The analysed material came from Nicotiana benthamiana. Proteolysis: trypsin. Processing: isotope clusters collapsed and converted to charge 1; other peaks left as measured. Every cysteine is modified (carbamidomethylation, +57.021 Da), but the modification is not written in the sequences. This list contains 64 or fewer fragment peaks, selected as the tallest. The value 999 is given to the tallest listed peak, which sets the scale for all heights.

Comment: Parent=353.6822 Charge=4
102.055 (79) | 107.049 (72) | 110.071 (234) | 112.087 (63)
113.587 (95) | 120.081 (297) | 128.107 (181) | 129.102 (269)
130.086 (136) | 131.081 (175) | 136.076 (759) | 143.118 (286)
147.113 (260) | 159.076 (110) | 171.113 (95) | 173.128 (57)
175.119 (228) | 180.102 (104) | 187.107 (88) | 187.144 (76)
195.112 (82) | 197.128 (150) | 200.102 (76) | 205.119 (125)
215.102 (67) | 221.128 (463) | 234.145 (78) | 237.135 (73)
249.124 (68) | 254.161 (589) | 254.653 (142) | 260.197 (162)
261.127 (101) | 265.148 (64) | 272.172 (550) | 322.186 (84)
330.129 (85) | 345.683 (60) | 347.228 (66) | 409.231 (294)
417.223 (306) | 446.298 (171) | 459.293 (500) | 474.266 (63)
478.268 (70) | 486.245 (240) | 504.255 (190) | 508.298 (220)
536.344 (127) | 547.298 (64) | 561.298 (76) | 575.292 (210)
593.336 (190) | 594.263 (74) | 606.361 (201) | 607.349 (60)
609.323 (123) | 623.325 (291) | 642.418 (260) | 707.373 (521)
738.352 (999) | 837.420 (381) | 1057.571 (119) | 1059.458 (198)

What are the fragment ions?
738.352: y6
136.076: imm Y
254.161: b2
272.172: y2
837.420: y7
417.223: b3
409.231: y3
623.325: y5
143.118: internal AV-CO
486.245: b4-H2O
110.071: imm H
175.119: y1
508.298: y4
575.292: b5
504.255: b4
131.081: internal SA-CO
254.653: y4^2+
205.119: y3^2+
159.076: internal SA
171.113: internal AV
187.107: internal VD-CO
330.129: internal VDD
237.135: b2-NH3
215.102: internal VD
547.298: a5
112.087: imm R-NH3

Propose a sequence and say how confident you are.
RPYSAVDDVHPR
Confidence in the match: 99%

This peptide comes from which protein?
Heterogeneous nuclear ribonucleoprotein R-like isoform X1 (LOC104231744, A0A1U7X9H0, Nicotiana sylvestris), residues 657 to 668; the same sequence is also encoded elsewhere (other genes: 2).

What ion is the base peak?
You are looking at y6 at m/z 738.352, which corresponds to the last 6 residues (DDVHPR), charge 1+.